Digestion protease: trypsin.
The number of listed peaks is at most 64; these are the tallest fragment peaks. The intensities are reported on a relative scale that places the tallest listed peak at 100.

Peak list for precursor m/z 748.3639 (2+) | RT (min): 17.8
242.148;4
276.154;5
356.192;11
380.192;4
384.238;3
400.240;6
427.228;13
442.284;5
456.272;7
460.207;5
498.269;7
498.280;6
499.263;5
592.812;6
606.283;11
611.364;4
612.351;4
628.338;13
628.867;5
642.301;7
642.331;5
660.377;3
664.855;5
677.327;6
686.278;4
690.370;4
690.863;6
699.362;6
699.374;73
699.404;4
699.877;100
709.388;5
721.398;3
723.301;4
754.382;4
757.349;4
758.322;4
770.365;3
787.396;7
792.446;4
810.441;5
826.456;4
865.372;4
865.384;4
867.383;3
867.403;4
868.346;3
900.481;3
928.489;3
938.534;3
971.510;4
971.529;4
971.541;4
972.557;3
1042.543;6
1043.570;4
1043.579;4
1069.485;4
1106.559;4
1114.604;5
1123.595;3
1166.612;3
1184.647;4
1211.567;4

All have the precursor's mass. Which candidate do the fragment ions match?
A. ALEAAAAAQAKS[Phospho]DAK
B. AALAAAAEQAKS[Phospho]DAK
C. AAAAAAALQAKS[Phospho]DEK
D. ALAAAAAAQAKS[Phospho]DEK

C, peptide AAAAAAALQAKS[Phospho]DEK.

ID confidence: almost certain, 99%
Ions assigned: 242.148 -> int. LQ, 276.154 -> y2, 356.192 -> b5, 427.228 -> b6, 460.207 -> y4-H3PO4, 498.269 -> b7, 592.812 -> y12-H3PO4^2+, 606.283 -> y11^2+, 628.338 -> y13-H3PO4^2+, 677.327 -> y13^2+, 686.278 -> y5, 699.374 -> precursor-H3PO4^2+, 699.877 -> precursor-H3PO4^2+ isotope, 721.398 -> b9-H2O, 787.396 -> y7-H3PO4, 792.446 -> b10-H2O, 810.441 -> b10, 868.346 -> y7-NH3, 900.481 -> y8-H3PO4, 938.534 -> b11, 971.510 -> y9-H3PO4, 1042.543 -> y10-H3PO4, 1069.485 -> y9, 1211.567 -> y11